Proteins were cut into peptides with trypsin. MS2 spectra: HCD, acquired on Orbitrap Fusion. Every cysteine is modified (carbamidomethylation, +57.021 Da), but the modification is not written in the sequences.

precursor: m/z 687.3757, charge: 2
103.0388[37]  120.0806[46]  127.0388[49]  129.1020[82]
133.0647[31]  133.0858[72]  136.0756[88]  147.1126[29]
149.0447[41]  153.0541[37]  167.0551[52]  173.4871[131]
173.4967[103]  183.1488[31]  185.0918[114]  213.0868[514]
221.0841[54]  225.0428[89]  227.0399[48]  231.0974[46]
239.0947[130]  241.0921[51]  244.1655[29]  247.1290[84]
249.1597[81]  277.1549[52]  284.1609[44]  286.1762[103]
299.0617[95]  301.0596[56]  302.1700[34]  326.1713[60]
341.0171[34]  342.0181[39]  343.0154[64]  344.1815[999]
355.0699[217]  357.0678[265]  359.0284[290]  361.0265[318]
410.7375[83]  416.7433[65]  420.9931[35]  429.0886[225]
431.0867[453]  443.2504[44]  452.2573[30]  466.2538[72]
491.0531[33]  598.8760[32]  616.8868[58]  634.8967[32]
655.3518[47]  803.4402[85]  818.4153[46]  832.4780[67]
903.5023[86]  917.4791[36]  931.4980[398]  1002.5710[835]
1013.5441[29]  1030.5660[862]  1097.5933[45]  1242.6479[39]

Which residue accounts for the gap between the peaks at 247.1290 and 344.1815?
The gap comes to 97.0525. The residue that fits is proline (P), residue mass 97.0528.

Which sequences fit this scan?
LYLREQQVPDL
Certainty: 0.99
Close rivals: none

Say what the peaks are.
Y immonium	136.0756
y2	247.1290
a2	249.1597
b2	277.1549
y3-H2O	326.1713
y3	344.1815
y4	443.2504
b7^2+	466.2538
b6	803.4402
a7	903.5023
b7	931.4980
a8	1002.5710
b8-NH3	1013.5441
b8	1030.5660
y9	1097.5933
b10	1242.6479

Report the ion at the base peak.
mz=344.1815; ion=y3; description=the last 3 residues (PDL), charge 1+